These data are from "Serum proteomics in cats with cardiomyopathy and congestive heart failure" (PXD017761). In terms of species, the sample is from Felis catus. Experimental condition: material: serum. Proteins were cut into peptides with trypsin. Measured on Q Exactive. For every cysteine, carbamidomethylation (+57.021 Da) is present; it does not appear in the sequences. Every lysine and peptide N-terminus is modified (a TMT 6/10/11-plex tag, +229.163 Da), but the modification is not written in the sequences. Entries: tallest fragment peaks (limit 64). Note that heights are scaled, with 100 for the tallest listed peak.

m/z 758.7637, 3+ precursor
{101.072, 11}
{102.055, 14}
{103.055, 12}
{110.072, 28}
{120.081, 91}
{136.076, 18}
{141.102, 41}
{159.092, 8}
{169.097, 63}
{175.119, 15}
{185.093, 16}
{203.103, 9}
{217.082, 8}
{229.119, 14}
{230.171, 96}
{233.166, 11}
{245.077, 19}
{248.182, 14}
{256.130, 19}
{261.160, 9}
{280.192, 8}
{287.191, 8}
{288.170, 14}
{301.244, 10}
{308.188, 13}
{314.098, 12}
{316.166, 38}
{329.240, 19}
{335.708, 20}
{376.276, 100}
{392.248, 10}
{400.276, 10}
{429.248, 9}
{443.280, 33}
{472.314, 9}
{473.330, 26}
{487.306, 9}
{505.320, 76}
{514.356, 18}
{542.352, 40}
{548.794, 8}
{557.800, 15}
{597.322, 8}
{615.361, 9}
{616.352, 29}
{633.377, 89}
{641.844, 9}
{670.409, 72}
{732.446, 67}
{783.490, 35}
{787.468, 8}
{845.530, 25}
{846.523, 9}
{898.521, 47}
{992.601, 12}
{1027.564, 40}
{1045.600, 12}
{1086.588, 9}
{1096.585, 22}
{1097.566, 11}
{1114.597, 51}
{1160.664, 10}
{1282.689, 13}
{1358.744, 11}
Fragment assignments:
- 376.276: y1
- 505.320: y2
- 633.377: y3
- 732.446: y4
- 845.530: y5
- 992.601: y6
- 329.240: b1
- 443.280: b2
- 542.352: b3
- 670.409: b4
- 783.490: b5
- 898.521: b6
- 1027.564: b7
- 1114.597: b8
- 1282.689: b10
- 487.306: y2-H2O
- 615.361: y3-H2O
- 616.352: y3-NH3
- 308.188: y3-H2O++
- 1358.744: y10-H2O
- 1096.585: b8-H2O
- 1097.566: b8-NH3
- 301.244: a1
- 514.356: a3
- 141.102: internal PA-CO
- 169.097: internal PA
- 185.093: internal SP
- 217.082: internal ES
- 229.119: internal LD
- 233.166: internal FL-CO
- 245.077: internal DE
- 256.130: internal SPA
- 261.160: internal FL
- 316.166: internal PAF
- 429.248: internal PAFL
- 101.072: Q immonium
- 102.055: E immonium
- 120.081: F immonium
- 230.171: intact tag
Proposed peptide: VNVQLDESPAFLVQEK
Confidence: 0.99
Chemical formula: C97[13C]8H170N22[15N]2O31 | Error: +0.9 ppm | Source protein: Alpha-2-macroglobulin (A2M, A0ABI7YCN6) | Residues: 816-831 | Organism: Felis catus | Residues whose order the peaks leave open: P9-A10